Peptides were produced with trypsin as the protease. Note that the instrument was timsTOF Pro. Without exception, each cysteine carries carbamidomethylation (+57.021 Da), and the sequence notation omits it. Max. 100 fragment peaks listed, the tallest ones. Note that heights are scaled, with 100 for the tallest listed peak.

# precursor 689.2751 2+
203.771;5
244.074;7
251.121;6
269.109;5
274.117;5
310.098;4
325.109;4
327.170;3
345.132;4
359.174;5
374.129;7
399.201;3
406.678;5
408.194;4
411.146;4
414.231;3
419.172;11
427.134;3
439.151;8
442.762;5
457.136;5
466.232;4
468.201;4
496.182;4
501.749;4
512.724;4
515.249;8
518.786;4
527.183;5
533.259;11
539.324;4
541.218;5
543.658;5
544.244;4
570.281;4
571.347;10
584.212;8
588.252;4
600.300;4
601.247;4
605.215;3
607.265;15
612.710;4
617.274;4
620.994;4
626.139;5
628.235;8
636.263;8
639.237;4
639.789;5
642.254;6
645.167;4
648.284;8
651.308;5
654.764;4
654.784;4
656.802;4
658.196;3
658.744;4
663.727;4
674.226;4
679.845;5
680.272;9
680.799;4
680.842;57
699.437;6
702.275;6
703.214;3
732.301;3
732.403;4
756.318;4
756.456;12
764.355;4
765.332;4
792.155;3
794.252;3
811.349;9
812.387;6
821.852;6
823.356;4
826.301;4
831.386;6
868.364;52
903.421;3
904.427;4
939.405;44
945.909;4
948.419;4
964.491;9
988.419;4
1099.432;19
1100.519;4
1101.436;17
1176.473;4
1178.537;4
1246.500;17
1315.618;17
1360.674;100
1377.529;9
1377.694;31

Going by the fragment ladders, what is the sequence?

The precursor is at m/z 689.2751, its charge is 2+, and its neutral mass is 1376.536 Da.

y-ion series, C-terminus onward, starting at 19.018 (water plus a proton):
y 533.259: +514.241 = a gap of unknown composition
y 648.284: +115.025 = D
y 811.349: +163.065 = Y
y 868.364: +57.015 = G
y 939.405: +71.041 = A
y 1099.432: +160.027 = C(+57.02)
y 1246.500: +147.068 = F
Subtract the last y ion from the whole peptide (MH+): 131.04 = M

From these steps alone: MFCAGYD{514.241}.

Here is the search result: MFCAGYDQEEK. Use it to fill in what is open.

514.241 = QEEK (calculated 514.239)
Calculated mass 1376.538 Da; observed 1376.536 Da.

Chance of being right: 0.99
What each peak is: a2 251.121, a3 411.146, b3 439.151, y4-18 515.249, y4 533.259, y9-18^2+ 541.218, y5 648.284, parent-18^2+ 680.272, y6 811.349, y7 868.364, y8 939.405, y9 1099.432, y10 1246.500